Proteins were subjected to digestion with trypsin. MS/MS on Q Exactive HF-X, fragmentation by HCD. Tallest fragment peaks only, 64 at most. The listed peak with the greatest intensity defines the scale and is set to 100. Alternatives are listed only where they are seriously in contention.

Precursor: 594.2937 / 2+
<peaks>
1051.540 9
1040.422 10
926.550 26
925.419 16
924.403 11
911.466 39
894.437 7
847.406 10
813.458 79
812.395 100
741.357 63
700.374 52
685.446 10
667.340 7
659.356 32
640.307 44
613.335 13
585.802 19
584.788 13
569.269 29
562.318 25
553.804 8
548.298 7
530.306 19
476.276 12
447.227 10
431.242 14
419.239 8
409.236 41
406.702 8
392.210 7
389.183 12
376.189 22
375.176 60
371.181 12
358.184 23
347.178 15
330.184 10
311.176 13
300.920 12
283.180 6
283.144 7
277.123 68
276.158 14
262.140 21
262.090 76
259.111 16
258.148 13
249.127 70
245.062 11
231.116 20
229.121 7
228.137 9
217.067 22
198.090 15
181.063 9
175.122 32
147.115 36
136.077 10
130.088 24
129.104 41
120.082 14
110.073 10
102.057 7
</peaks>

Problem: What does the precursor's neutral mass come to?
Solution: The neutral mass is 1186.573 Da, from (m/z − 1.00728) × 2.

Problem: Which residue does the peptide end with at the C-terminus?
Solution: Arginine, i.e. R.

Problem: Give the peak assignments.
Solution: 175.122 = y1 +R; 409.236 = y3 +PH; 569.269 = y4 +C[Carbamidomethyl]; 640.307 = y5 +A; 741.357 = y6 +T; 371.181 = y6²⁺; 812.395 = y7 +A; 406.702 = y7²⁺; 911.466 = y8 +V; 277.123 = b2 +EF; 376.189 = b3 +V; 447.227 = b4 +A; 392.210 = y3-NH3; 894.437 = y8-NH3; 259.111 = b2-H2O; 358.184 = b3-H2O; 102.057 = a1; 249.127 = a2; 110.073 = imm. H; 120.082 = imm. F

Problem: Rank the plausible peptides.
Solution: EFVATAC[Carbamidomethyl]PHR, confident

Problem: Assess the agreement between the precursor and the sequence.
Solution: The mass error is +14.7 ppm, as the calculated m/z is 594.2849.